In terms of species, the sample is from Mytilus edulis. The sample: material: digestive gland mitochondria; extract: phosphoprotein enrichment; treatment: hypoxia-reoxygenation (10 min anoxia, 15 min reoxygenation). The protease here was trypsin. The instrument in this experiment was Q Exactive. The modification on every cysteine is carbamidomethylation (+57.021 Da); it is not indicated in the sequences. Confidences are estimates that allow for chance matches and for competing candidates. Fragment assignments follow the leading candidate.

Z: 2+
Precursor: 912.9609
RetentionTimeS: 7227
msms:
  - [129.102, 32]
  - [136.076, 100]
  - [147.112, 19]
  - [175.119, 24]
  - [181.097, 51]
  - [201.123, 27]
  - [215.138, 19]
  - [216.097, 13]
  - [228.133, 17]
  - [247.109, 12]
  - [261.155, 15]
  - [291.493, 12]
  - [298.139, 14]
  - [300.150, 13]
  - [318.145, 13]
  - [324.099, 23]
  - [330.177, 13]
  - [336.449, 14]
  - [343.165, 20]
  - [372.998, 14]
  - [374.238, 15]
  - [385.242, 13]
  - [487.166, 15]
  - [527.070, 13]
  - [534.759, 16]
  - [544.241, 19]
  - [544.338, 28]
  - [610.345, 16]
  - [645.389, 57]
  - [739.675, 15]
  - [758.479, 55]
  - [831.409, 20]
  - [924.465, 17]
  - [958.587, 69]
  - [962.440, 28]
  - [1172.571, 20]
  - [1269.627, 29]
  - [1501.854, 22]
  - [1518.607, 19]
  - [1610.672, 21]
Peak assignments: 147.112 is y1 +K, 261.155 is y2 +N, 374.238 is y3 +L, 544.338 is y5 +GL, 645.389 is y6 +T, 758.479 is y7 +L, 958.587 is y9 +SI, 324.099 is b2 +YC, 129.102 is y1-H2O, 385.242 is internal ILTG, 136.076 is imm(Y)
Best hit: YCSNDQVSILTGLLNK
ID confidence: almost certain
Mods: only the fixed ones | Elemental formula: C78H129N21O27S | Calculated monoisotopic mass: 1823.9087 Da | Matched intensity: 44% | Protein: 1-phosphatidylinositol 4-kinase (MEDL_59695, A0A8S3UPF6) | Position in protein: 288-303 | Residues the ladder does not order: Y1-C2, S3-V7, S8-I9, G12-L13